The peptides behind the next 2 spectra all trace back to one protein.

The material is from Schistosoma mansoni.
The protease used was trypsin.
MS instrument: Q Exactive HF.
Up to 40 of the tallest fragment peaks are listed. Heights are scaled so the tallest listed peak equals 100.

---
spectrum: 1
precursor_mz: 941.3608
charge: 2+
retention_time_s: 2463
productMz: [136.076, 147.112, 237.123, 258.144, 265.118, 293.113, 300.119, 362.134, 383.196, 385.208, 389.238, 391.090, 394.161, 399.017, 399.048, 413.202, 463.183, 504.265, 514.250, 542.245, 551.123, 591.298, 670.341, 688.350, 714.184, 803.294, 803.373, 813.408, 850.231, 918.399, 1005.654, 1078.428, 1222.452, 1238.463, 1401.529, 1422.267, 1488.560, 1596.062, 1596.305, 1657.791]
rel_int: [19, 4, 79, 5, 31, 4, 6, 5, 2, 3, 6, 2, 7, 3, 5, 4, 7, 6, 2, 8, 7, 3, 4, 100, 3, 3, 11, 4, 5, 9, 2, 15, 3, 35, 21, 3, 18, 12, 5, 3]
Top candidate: TYESYC[Carbamidomethyl]C[Carbamidomethyl]DDPSDLEK (very strong, 99%)
Peak assignments:
| m/z | ion |
|---|---|
| 136.076 | immonium Y |
| 147.112 | y1 |
| 237.123 | a2 |
| 258.144 | y2-H2O |
| 265.118 | b2 |
| 293.113 | internal YE |
| 300.119 | internal DPS |
| 389.238 | y3 |
| 391.090 | internal C[Carbamidomethyl]DD |
| 394.161 | b3 |
| 413.202 | internal PSDL |
| 463.183 | b4-H2O |
| 504.265 | y4 |
| 542.245 | internal PSDLE |
| 551.123 | internal C[Carbamidomethyl]C[Carbamidomethyl]DD |
| 591.298 | y5 |
| 670.341 | y6-H2O |
| 688.350 | y6 |
| 803.373 | y7 |
| 918.399 | y8 |
| 1078.428 | y9 |
| 1238.463 | y10 |
| 1401.529 | y11 |
| 1488.560 | y12 |

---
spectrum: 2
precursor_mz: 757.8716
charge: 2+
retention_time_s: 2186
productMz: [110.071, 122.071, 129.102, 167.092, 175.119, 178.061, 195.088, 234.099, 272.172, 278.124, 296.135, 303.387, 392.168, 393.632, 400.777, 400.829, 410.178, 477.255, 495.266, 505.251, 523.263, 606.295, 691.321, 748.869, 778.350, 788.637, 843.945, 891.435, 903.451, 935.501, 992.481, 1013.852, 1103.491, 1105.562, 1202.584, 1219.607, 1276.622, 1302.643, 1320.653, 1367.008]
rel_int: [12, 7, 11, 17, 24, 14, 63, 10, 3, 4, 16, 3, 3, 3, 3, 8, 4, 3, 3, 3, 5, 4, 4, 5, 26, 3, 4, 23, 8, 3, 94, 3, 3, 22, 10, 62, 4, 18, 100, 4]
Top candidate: GHTNITISC[Carbamidomethyl]LQDR (very strong, 99%)
Peak assignments:
| m/z | ion |
|---|---|
| 110.071 | immonium H |
| 167.092 | a2 |
| 175.119 | y1 |
| 195.088 | b2 |
| 278.124 | b3-H2O |
| 296.135 | b3 |
| 392.168 | b4-H2O |
| 410.178 | b4 |
| 495.266 | a5 |
| 505.251 | b5-H2O |
| 523.263 | b5 |
| 606.295 | b6-H2O |
| 691.321 | y5 |
| 748.869 | prec-H2O++ |
| 778.350 | y6 |
| 891.435 | y7 |
| 992.481 | y8 |
| 1105.562 | y9 |
| 1202.584 | y10-NH3 |
| 1219.607 | y10 |
| 1302.643 | y11-H2O |
| 1320.653 | y11 |

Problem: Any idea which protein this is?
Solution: PID domain-containing protein (G4LX29).

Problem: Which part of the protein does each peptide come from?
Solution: GHTNITISCLQDR (54-66), TYESYCCDDPSDLEK (115-129).

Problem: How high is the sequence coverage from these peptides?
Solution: Coverage by residue: 28 of 369 (8%).